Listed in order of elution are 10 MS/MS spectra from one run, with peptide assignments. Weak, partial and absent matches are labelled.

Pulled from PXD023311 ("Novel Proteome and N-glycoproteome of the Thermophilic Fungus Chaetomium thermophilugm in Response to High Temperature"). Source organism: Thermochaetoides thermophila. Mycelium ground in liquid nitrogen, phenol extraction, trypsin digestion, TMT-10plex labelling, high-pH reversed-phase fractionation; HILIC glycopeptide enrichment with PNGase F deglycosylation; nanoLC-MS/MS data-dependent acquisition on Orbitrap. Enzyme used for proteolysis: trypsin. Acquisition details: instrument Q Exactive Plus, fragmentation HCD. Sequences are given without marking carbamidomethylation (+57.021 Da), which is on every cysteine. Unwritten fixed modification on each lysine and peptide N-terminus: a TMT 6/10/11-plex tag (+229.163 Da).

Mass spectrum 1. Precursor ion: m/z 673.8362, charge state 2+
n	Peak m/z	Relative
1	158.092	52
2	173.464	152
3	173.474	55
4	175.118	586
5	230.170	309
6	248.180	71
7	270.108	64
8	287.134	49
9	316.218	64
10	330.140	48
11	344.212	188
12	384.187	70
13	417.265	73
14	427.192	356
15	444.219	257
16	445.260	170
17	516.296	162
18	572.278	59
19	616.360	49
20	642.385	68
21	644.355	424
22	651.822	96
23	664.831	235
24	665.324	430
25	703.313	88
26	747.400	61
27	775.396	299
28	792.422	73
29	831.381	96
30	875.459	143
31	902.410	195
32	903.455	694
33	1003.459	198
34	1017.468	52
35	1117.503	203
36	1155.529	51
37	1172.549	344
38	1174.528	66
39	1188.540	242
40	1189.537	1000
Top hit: NTAQMQPGDR 99%
Matched intensity: 72%
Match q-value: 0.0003
Residues whose order the peaks leave open: P7-D9
Assigned peaks: 158.092 y1-NH3; 175.118 y1; 230.170 tag ion; 270.108 internal PGD; 316.218 a1; 330.140 y3-NH3; 344.212 b1; 417.265 a2; 427.192 y4-NH3; 444.219 y4; 445.260 b2; 516.296 b3; 572.278 y5; 616.360 a4; 644.355 b4; 664.831 precursor-H2O++; 665.324 precursor-NH3++; 703.313 y6; 747.400 a5; 775.396 b5; 831.381 y7; 875.459 a6; 902.410 y8; 903.455 b6; 1003.459 y9; 1155.529 b9-NH3; 1172.549 b9

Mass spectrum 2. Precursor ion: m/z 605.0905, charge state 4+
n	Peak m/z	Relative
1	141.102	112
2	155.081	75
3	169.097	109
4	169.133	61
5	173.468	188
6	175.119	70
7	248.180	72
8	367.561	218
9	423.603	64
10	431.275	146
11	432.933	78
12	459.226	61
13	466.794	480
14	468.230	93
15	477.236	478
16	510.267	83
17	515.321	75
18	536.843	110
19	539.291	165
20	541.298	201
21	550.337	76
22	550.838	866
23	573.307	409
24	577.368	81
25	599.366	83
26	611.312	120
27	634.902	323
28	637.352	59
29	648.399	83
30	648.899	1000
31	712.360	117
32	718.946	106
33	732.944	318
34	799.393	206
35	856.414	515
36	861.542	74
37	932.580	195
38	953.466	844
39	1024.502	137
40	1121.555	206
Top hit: KHHAPAPVPAPGSTTTYAR 99%
Matched intensity: 76%
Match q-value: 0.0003
Residues whose order the peaks leave open: K1-H3, T16-A18
Assigned peaks: 141.102 internal AP-CO; 155.081 internal PG; 169.097 internal AP; 175.119 y1; 367.561 b6+++; 431.275 b3++; 432.933 b8+++; 466.794 b4++; 468.230 y9-H2O++; 477.236 y9++; 510.267 y4; 515.321 b5++; 550.838 b6++; 599.366 b7++; 611.312 y5; 648.899 b8++; 712.360 y6; 732.944 b10++; 799.393 y7; 856.414 y8; 861.542 b3; 932.580 b4; 953.466 y9; 1024.502 y10; 1121.555 y11

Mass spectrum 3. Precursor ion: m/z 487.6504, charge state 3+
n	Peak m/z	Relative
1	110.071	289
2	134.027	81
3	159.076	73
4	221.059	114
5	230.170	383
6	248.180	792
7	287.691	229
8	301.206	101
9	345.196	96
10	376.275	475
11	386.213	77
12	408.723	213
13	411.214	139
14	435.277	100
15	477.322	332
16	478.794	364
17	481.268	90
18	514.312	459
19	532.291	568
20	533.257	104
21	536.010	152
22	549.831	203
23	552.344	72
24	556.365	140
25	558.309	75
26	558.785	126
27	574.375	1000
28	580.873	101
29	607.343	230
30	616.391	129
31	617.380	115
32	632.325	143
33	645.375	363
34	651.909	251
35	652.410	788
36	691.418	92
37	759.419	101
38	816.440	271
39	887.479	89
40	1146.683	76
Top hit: AGAEIGKK 90%
Matched intensity: 12%
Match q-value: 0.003
Residues whose order the peaks leave open: G2-E4, I5-K7
Assigned peaks: 230.170 tag ion; 301.206 b1; 376.275 y1; 558.309 b4; 580.873 y7++
Likely also present: ASSGINGAPTK, charge 3, m/z 487.62; its peaks: 477.322 y2; 532.291 b4; 574.375 y3; 645.375 b5; 759.419 b6; 816.440 b7; 887.479 b8

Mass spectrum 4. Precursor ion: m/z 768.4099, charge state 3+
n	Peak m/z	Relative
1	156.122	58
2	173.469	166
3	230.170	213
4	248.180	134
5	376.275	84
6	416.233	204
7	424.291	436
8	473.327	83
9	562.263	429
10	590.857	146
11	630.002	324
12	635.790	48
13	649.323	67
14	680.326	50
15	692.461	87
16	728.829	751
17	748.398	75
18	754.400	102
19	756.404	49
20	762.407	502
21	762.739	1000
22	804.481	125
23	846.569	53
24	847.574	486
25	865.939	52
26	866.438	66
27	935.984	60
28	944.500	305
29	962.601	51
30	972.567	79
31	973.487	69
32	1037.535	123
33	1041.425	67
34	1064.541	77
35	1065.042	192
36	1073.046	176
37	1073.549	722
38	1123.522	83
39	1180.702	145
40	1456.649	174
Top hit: ADGSYREDFADGGKK 90%
Matched intensity: 66%
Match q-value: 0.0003
Residues whose order the peaks leave open: A1-D2, G3-D8, F9-A10, G12-K14
Assigned peaks: 230.170 tag ion; 376.275 y1; 416.233 b2; 424.291 y4++; 562.263 b8++; 590.857 y7++; 630.002 y13+++; 728.829 b11++; 762.407 precursor-H2O+++; 762.739 precursor-NH3+++; 847.574 y4; 935.984 y13-NH3++; 944.500 y13++; 962.601 y5; 1123.522 b8; 1180.702 y7; 1456.649 b11

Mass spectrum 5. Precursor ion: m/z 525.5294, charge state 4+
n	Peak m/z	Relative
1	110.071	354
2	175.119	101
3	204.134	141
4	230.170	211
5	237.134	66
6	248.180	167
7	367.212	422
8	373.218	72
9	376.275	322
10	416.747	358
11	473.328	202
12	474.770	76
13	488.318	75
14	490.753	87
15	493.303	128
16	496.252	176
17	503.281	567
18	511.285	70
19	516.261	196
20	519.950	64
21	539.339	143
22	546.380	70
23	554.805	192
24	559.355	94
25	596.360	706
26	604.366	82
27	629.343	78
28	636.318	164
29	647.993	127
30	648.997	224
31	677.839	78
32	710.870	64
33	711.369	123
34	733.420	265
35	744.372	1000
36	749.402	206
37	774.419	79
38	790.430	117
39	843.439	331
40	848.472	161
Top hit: NYKEDMDREATIR 40%
Assigned peaks: 175.119 y1; 230.170 tag ion; 373.218 y6++; 496.252 y8++; 554.805 b5++; 677.839 b7++; 843.439 y7-NH3

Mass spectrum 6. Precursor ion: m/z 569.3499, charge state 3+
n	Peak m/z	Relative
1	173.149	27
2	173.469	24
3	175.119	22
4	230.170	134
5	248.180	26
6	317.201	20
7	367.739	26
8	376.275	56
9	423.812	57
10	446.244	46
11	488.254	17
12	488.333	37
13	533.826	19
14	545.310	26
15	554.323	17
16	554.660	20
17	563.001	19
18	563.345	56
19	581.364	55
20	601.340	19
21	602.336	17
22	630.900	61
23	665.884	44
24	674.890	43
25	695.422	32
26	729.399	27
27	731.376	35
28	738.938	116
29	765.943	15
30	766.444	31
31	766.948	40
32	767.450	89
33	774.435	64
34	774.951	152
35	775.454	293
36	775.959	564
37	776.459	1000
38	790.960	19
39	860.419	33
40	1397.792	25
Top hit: SEVGEELKK 90%
Matched intensity: 21%
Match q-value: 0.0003
Residues whose order the peaks leave open: L7-K8
Assigned peaks: 230.170 tag ion; 317.201 b1; 376.275 y1; 423.812 y3++; 446.244 b2; 488.333 y4++; 545.310 b3; 563.345 precursor-H2O+++; 581.364 y6++; 602.336 b4; 630.900 y7++; 665.884 b8++; 695.422 y8++; 731.376 b5; 860.419 b6

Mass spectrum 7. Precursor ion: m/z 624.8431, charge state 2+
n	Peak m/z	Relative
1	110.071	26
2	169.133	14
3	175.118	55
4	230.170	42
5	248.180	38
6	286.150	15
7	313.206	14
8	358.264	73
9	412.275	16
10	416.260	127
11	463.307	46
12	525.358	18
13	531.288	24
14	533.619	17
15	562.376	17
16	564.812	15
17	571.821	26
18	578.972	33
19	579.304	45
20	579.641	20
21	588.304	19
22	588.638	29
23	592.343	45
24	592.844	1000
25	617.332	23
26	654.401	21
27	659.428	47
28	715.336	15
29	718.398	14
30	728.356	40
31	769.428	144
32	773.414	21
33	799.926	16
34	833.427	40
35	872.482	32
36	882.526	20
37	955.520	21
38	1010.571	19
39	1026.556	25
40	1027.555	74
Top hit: M[Oxidation]VIEDLQR 90%
Matched intensity: 68%
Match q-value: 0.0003
Residues whose order the peaks leave open: I3-E4, L6-Q7
Assigned peaks: 175.118 y1; 230.170 tag ion; 286.150 y2-NH3; 412.275 b2-CH4SO; 416.260 y3; 525.358 b3-CH4SO; 531.288 y4; 592.844 precursor-CH4SO++; 654.401 b4-CH4SO; 718.398 b4; 769.428 b5-CH4SO; 773.414 y6; 833.427 b5; 872.482 y7; 1010.571 b7-CH4SO

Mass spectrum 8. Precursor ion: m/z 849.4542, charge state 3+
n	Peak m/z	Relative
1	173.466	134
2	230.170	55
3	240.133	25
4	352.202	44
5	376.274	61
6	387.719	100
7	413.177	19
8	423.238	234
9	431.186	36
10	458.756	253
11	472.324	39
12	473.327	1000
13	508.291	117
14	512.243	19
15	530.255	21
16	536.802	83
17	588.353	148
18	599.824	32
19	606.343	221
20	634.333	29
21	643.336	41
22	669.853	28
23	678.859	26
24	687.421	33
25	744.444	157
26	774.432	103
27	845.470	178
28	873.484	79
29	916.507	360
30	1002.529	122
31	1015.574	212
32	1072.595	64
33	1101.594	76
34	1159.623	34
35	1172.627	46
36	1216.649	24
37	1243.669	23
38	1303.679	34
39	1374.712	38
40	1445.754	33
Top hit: GTAFPAAAVGSGSAAVEEGVDPK 99%
Matched intensity: 71%
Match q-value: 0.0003
Residues whose order the peaks leave open: G1-F4, P5-A6
Assigned peaks: 230.170 tag ion; 240.133 internal PAA; 376.274 y1; 473.327 y2; 588.353 y3; 606.343 b4; 687.421 y4; 744.444 y5; 774.432 b6; 845.470 b7; 873.484 y6; 916.507 b8; 1002.529 y7; 1015.574 b9; 1072.595 b10; 1101.594 y8; 1159.623 b11; 1172.627 y9; 1216.649 b12; 1243.669 y10; 1303.679 b13; 1374.712 b14; 1445.754 b15

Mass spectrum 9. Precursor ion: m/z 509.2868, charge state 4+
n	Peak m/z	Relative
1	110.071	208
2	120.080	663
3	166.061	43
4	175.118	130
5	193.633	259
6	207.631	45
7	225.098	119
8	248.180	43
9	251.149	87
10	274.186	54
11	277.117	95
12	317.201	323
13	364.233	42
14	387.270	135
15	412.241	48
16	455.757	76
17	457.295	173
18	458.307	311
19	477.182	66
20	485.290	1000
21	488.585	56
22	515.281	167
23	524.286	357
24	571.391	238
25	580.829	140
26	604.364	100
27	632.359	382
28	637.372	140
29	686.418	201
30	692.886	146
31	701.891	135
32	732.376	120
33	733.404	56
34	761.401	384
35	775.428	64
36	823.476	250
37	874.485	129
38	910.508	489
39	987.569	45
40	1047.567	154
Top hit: SPAFELIHSHDLALVR 99%
Matched intensity: 95%
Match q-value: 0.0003
Residues whose order the peaks leave open: P2-A3
Assigned peaks: 110.071 Imm-H; 120.080 Imm-F; 175.118 y1; 225.098 internal HS; 251.149 internal IH; 274.186 y2; 277.117 internal FE; 317.201 b1; 364.233 internal LIH; 387.270 y3; 412.241 y7++; 455.757 y8++; 457.295 a3; 458.307 y4; 477.182 internal HSHD; 485.290 b3; 488.585 b11+++; 515.281 y9-H2O++; 524.286 y9++; 571.391 y5; 580.829 y10++; 604.364 a4; 632.359 b4; 637.372 y11++; 686.418 y6; 692.886 y12-H2O++; 701.891 y12++; 732.376 b11++; 733.404 a5; 761.401 b5; 775.428 y13++; 823.476 y7; 874.485 b6; 910.508 y8; 987.569 b7; 1047.567 y9

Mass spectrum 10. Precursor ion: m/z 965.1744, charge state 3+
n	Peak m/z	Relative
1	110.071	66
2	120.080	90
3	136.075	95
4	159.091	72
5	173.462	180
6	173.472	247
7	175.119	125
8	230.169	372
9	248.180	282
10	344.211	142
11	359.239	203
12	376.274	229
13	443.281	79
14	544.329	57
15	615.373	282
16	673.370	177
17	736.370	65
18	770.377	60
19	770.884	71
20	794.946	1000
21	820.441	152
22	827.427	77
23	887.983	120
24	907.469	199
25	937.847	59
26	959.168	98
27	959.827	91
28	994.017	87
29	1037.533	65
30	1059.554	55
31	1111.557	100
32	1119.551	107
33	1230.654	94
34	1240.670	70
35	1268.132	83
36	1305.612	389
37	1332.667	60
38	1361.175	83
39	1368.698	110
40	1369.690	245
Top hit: NVTEFSPDADPFDKEAVVDLAR 90%
Matched intensity: 63%
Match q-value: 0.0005
Residues whose order the peaks leave open: P7-D8, A9-D10, P11-D13, K14-A16, V17-D19, L20-A21
Assigned peaks: 120.080 Imm-F; 175.119 y1; 230.169 tag ion; 344.211 b1; 359.239 y3; 443.281 b2; 544.329 b3; 615.373 y9++; 673.370 b4; 794.946 y12++; 820.441 b5; 887.983 y14++; 907.469 b6; 959.168 precursor-H2O+++; 994.017 y16++; 1037.533 y17++; 1111.557 b16++; 1119.551 b8; 1268.132 b19++; 1305.612 b10